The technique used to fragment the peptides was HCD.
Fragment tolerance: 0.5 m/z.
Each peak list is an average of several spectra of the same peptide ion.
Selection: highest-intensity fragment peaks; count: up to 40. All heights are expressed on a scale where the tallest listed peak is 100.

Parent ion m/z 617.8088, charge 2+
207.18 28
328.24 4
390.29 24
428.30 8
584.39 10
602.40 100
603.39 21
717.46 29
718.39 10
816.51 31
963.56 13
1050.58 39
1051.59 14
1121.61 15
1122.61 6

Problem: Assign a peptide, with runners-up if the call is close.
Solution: IASFVDPDGWK
Confidence: near certain, 99%
Close rivals: nothing close

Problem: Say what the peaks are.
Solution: y5 = 602.40; y9 = 1050.58; y7 = 816.51; y6 = 717.46; y3 = 390.29; y5 iso1 = 603.39; y10 = 1121.61; y9 iso1 = 1051.59; y8 = 963.56; y5-H2O = 584.39; y6 iso1 = 718.39; y10 iso1 = 1122.61

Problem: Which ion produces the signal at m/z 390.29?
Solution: The peak at m/z 390.29 is y3: the last 3 residues (GWK), charge 1+.

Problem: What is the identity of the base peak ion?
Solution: It is y5 at m/z 602.40: the last 5 residues (PDGWK), charge 1+.

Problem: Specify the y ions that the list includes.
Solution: y3, y5, y6, y7, y8, y9 and y10.